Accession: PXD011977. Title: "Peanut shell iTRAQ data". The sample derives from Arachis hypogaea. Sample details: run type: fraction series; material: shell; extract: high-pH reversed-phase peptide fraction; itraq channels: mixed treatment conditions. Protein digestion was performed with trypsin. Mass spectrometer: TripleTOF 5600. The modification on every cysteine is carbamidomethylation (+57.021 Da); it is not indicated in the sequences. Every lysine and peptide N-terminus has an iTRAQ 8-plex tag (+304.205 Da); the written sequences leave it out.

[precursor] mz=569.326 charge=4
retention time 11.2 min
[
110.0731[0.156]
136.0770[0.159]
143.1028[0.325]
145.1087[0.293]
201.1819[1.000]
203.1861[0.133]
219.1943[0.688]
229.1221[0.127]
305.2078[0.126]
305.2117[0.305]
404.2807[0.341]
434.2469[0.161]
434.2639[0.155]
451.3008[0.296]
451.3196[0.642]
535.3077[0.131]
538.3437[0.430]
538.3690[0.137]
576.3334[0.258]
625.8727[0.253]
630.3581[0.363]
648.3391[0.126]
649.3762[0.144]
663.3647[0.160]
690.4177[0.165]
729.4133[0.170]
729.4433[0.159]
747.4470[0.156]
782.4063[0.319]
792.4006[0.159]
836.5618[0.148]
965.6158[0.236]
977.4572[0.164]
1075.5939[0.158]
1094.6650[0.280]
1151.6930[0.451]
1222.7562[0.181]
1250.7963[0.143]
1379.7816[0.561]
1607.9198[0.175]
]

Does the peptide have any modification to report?
None.

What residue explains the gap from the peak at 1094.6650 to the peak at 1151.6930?
The interval measures 57.0280 and matches glycine (G), residue mass 57.0215.

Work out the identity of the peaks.
y1 +K = 451.3196; y2 +S = 538.3437; y4 +DE = 782.4063; b1 +V = 404.2807; b3 +KE = 965.6158; b4 +E = 1094.6650; b5 +G = 1151.6930; b6 2+ +V = 625.8727; b7 +E = 1379.7816; b9 +ID = 1607.9198; y3-H2O = 649.3762; whole tag = 305.2117

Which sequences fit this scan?
- VKEEGVEIDESK (firm, 99%)

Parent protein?
Uncharacterized protein (Ahy_A02g006672, A0A445EAA7), residues 77 to 88.

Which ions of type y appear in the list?
y1, y2 and y4.